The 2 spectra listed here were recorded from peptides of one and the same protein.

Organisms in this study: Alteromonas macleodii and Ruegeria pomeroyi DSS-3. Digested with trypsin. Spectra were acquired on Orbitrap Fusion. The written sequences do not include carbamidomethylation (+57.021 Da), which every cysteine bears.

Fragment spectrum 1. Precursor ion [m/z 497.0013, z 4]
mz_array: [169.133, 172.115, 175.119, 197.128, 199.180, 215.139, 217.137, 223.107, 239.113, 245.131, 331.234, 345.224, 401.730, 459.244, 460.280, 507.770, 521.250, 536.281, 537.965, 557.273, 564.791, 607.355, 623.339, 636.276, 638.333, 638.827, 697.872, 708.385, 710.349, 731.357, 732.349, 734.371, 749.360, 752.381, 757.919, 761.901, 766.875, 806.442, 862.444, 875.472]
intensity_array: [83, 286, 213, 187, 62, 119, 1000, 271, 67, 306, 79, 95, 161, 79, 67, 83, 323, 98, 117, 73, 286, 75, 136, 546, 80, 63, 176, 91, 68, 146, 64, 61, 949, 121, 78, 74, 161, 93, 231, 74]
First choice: LTTHAGEFGGPDSVRDAVR [0.99]
Explained peaks: 175.12: y1, 197.13: b2-H2O, 215.14: b2, 345.22: y3, 401.73: y7++, 459.24: y8++, 507.77: y9++, 536.28: y10++, 557.27: y16+++, 564.79: y11++, 710.35: b7, 731.36: y14++, 766.88: y15++
Apparently also in the isolation window: MLIDNTMR (2+), giving 245.13: b2, 521.25: y4, 636.28: y5, 749.36: y6, 862.44: y7

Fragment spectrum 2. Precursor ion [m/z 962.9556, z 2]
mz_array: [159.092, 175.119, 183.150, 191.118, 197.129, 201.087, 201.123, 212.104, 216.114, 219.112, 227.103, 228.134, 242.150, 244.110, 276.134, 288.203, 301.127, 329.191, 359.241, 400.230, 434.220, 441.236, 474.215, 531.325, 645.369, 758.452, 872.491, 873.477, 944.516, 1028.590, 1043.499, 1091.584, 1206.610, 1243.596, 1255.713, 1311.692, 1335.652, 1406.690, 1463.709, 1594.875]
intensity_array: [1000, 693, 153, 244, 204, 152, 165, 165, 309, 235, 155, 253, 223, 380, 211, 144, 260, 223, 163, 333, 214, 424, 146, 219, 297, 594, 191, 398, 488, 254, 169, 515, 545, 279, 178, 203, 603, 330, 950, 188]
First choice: AFGWGAEDFADLNATALR [0.90]
Explained peaks: 159.09: immonium W, 175.12: y1, 191.12: a2, 201.09: int(AE), 216.11: int(GW-CO), 219.11: b2, 228.13: int(LN), 244.11: int(GW), 276.13: b3, 288.20: y2, 301.13: int(GWG), 359.24: y3, 531.33: y5, 645.37: y6, 758.45: y7, 873.48: y8, 944.52: y9, 1091.58: y10, 1206.61: y11, 1335.65: y12, 1406.69: y13, 1463.71: y14

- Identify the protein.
  Adenosine deaminase (add, Q5LPC1, Ruegeria pomeroyi).

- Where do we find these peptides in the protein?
  LTTHAGEFGGPDSVRDAVR (194-212), AFGWGAEDFADLNATALR (297-314).

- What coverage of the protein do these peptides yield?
  11% of the sequence (37 out of 333 residues).